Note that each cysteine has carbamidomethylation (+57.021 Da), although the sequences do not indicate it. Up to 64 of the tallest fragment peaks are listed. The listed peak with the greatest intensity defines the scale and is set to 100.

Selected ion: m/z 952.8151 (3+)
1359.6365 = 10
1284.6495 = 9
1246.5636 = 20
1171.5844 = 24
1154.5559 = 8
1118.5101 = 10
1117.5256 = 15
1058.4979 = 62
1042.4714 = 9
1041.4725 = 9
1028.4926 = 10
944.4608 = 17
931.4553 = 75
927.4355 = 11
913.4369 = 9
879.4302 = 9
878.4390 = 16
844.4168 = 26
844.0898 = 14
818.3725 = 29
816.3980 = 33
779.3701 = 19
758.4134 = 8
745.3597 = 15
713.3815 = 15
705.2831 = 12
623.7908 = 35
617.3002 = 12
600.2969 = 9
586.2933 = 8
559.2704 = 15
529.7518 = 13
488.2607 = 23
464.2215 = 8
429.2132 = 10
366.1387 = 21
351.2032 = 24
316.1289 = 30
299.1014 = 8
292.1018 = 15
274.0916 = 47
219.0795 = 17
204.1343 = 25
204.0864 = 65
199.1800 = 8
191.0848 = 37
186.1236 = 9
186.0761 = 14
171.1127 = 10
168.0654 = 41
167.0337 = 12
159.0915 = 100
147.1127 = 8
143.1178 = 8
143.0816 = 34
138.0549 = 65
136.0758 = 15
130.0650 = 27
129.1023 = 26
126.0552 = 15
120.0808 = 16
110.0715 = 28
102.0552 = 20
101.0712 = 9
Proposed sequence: VARSMGGKEDLIWELLNQAQEHFGK - 90%
Chemical formula: C126H198N36O38S; Monoisotopic mass: 2855.4388 Da; Precursor error: -5.4 ppm; Cleavages seen: 12 of 24; Neutral mass: 2855.423 Da
Fragment ions: immonium Q (101.0712), immonium E (102.0552), immonium H (110.0715), immonium F (120.0808), y_1-H2O+ (129.1023), a_2+ (143.1178), y_1+ (147.1127), immonium W (159.0915), b_2+ (171.1127), y_2-H2O+ (186.1236), y_2+ (204.1343), y_3+ (351.2032), int(IWE) (429.2132), y_8-NH3++ (464.2215), y_4+ (488.2607), y_9++ (529.7518), y_10++ (586.2933), y_5+ (617.3002), y_6+ (745.3597), y_7+ (816.3980), y_8-NH3+ (927.4355), y_8+ (944.4608), y_9-NH3+ (1041.4725), y_9-NH3+ M+1 (1042.4714), y_9+ (1058.4979), y_10-NH3+ (1154.5559), y_10+ (1171.5844), y_11+ (1284.6495)

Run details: The sample was obtained from Homo sapiens. Fragmentation was carried out by HCD.